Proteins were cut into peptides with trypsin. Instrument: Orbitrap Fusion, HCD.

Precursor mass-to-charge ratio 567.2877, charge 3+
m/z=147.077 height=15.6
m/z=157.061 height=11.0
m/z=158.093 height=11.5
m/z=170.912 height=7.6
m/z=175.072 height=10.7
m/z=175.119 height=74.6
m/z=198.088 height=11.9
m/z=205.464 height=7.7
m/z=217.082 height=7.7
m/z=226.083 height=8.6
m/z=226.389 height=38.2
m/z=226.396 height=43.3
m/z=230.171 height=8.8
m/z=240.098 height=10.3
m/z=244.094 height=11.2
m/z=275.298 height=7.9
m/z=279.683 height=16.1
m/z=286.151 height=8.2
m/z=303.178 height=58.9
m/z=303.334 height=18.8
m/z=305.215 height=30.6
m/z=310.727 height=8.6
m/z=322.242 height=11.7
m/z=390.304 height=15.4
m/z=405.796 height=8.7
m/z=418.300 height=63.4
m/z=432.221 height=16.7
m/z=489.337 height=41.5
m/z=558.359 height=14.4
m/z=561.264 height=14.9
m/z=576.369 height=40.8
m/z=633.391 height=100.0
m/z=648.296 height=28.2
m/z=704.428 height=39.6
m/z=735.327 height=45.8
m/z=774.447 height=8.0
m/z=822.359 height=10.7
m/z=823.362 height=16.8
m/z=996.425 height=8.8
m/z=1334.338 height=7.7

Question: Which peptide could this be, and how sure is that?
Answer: (+304.21)-LASGASSSSSEEQR (confident)

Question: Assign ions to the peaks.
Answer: 147.077: int. SS-CO, 157.061: int. SS-H2O, 158.093: y_1-NH3, 175.072: int. SS, 175.119: y_1, 217.082: int. SE, 286.151: y_2-NH3, 303.178: y_2, 305.215: intact tag, 390.304: a_1, 418.300: b_1, 432.221: y_3, 489.337: b_2, 558.359: b_3-H2O, 561.264: y_4, 576.369: b_3, 633.391: b_4, 648.296: y_5, 704.428: b_5, 735.327: y_6, 822.359: y_7, 996.425: y_9